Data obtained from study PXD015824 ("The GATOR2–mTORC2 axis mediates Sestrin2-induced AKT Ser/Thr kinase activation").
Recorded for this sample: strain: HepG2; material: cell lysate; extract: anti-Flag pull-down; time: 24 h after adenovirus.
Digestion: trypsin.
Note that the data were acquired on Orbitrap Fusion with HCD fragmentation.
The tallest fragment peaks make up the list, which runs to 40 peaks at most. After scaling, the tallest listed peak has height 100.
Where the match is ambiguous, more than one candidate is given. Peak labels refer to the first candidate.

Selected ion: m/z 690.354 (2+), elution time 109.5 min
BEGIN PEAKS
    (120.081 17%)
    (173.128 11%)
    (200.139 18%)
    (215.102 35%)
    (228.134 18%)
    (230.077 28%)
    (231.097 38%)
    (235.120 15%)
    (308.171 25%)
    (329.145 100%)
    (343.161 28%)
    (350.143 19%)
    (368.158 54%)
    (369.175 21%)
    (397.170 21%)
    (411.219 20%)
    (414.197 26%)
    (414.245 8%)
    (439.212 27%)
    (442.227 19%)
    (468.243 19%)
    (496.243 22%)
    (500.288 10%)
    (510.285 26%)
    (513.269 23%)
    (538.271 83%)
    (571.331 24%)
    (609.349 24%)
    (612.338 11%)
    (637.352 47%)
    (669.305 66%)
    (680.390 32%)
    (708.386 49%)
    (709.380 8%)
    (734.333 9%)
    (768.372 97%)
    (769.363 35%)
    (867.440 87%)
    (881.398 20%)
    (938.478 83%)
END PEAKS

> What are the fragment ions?
* 231.097 = y(2) +PD
* 368.158 = y(3) +H
* 538.271 = y(5) +GL
* 669.305 = y(6) +M
* 768.372 = y(7) +V
* 867.440 = y(8) +V
* 938.478 = y(9) +A
* 215.102 = b(2) +VD
* 329.145 = b(3) +N
* 442.227 = b(4) +L
* 513.269 = b(5) +A
* 612.338 = b(6) +V
* 350.143 = y(3)-H2O
* 496.243 = b(5)-NH3
* 200.139 = int. NL-CO
* 228.134 = int. NL
* 230.077 = int. DN
* 235.120 = int. HP
* 308.171 = int. GLH
* 343.161 = int. DNL
* 414.197 = int. DNLA
* 439.212 = int. MGLH

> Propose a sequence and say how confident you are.
VDNLAVVMGLHPD
Assignment confidence: 0.99